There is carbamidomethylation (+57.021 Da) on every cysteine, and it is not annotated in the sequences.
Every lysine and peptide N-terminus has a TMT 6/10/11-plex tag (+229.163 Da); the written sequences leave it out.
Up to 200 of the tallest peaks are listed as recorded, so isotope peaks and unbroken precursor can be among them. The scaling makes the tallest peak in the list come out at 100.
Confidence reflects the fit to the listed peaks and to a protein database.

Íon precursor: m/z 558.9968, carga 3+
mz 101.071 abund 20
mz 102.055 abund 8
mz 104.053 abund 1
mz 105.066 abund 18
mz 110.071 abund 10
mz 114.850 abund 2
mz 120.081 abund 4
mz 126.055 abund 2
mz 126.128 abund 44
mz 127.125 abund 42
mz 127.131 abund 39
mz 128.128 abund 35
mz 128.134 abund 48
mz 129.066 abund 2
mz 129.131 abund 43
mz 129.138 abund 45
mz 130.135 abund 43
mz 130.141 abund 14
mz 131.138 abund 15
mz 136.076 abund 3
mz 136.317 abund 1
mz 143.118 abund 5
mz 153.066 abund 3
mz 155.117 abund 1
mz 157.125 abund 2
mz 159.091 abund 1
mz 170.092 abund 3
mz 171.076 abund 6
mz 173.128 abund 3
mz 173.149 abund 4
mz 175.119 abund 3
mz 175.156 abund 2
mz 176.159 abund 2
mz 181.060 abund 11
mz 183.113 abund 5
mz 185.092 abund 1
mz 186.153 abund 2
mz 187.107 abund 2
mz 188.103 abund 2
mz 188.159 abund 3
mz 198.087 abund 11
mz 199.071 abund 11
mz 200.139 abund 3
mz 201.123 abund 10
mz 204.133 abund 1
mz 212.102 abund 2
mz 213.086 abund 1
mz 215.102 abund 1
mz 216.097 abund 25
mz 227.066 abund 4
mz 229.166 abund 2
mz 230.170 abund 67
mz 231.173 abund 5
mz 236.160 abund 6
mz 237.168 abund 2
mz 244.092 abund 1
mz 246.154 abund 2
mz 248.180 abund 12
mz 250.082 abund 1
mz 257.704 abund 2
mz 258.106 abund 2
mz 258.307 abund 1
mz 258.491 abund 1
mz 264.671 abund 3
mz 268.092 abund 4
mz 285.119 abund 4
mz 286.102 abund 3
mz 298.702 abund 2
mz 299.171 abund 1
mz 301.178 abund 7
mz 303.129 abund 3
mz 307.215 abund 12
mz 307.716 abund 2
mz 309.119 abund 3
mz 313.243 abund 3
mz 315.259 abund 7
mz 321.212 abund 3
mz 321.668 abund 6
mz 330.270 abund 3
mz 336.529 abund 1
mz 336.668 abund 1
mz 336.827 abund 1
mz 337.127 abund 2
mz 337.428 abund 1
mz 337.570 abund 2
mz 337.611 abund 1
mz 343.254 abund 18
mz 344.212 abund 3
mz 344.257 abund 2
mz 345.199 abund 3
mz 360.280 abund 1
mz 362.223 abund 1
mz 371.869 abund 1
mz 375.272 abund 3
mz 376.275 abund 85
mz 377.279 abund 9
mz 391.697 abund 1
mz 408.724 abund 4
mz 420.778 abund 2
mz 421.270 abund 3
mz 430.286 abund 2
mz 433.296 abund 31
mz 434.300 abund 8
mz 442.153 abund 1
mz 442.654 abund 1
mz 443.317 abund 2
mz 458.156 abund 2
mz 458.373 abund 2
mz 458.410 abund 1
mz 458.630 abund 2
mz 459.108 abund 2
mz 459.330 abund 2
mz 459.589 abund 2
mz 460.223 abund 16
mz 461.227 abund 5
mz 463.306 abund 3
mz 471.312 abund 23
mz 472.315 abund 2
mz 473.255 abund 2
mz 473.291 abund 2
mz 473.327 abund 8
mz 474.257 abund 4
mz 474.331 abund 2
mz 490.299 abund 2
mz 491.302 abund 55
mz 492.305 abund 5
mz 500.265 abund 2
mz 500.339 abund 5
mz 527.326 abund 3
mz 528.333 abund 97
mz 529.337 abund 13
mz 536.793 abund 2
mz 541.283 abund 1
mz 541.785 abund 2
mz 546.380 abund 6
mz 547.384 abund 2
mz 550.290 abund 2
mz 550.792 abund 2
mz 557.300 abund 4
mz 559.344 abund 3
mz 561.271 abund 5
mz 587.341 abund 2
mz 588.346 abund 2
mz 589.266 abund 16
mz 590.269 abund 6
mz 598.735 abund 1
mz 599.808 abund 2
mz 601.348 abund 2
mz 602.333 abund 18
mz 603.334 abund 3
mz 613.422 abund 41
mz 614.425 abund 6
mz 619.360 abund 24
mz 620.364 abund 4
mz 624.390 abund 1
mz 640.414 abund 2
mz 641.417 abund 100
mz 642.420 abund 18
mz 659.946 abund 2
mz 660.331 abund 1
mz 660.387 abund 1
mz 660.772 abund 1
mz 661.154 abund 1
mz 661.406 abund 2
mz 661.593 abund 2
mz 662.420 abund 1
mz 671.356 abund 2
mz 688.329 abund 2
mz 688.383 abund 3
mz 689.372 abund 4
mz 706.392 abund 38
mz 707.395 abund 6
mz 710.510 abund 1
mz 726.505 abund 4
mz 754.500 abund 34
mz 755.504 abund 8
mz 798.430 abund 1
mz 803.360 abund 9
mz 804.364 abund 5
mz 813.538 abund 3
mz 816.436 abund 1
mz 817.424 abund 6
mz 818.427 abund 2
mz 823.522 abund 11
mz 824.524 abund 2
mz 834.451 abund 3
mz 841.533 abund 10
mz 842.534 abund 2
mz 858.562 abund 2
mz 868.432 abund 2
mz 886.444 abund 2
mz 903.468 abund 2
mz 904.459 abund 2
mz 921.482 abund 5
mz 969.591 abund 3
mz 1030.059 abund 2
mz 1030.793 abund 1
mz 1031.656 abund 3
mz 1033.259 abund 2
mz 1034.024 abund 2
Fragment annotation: y(1)+ +K at 376.275, y(2)+ +D at 491.302, y(2)++ at 246.154, y(3)+ +Q at 619.360, y(4)+ +S at 706.392, y(5)+ +Q at 834.451, y(6)+ +S at 921.482, b(1)+ +L at 343.254, b(2)+ +Q at 471.312, b(3)+ +G at 528.333, b(4)+ +I at 641.417, b(5)+ +L at 754.500, b(6)+ +S at 841.533, b(7)+ +Q at 969.591, y(2)-H2O+ at 473.291, y(3)-H2O+ at 601.348, y(3)-NH3+ at 602.333, y(3)-H2O++ at 301.178, y(4)-H2O+ at 688.383, y(4)-NH3+ at 689.372, y(5)-H2O+ at 816.436, y(5)-NH3+ at 817.424, y(5)-H2O++ at 408.724, y(6)-H2O+ at 903.468, y(6)-NH3+ at 904.459, b(4)-NH3+ at 624.390, b(6)-H2O+ at 823.522, a(1)+ at 315.259, a(2)+ at 443.317, a(3)+ at 500.339, a(4)+ at 613.422, a(5)+ at 726.505, a(6)+ at 813.538, internal LS-CO at 173.128, internal LS-H2O at 183.113, internal SQ-CO at 188.103, internal SQ-H2O at 198.087, internal LS at 201.123, internal SQ at 216.097, internal QD at 244.092, internal SQS-H2O at 285.119, internal QGI at 299.171, internal SQS at 303.129, imm(Q) at 101.071, tag ion at 230.170, reporter at 126.128, reporter at 127.125, reporter at 127.131, reporter at 128.128, reporter at 128.134, reporter at 129.131, reporter at 129.138, reporter at 130.135, reporter at 130.141, reporter at 131.138, tag ion 13C at 231.173, b(1)+ 13C at 344.257, y(1)+ 13C at 377.279, b(2)+ 13C at 472.315, y(2)+ 13C at 492.305, b(3)+ 13C at 529.337, y(3)-NH3+ 13C at 603.334, a(4)+ 13C at 614.425, y(3)+ 13C at 620.364, b(4)+ 13C at 642.420, y(4)+ 13C at 707.395, b(5)+ 13C at 755.504, y(5)-NH3+ 13C at 818.427, b(6)-H2O+ 13C at 824.524, b(6)+ 13C at 842.534
Interpretation: LQGILSQSQDK
Confidence in the match: 99%
Calculated monoisotopic mass: 1673.9718 Da
Explained intensity: 74%
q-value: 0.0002
Neutral mass: 1673.969 Da

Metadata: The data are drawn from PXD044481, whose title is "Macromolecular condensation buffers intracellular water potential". Material from Mus musculus was analysed. Conditions of this sample: material: primary lung fibroblasts; tmt channels: control, hypoosmotic, hyperosmotic, low temperature, high temperature (duplicates) mixed in one run. The peptides result from digestion with trypsin. Data were collected with HCD fragmentation on Q Exactive.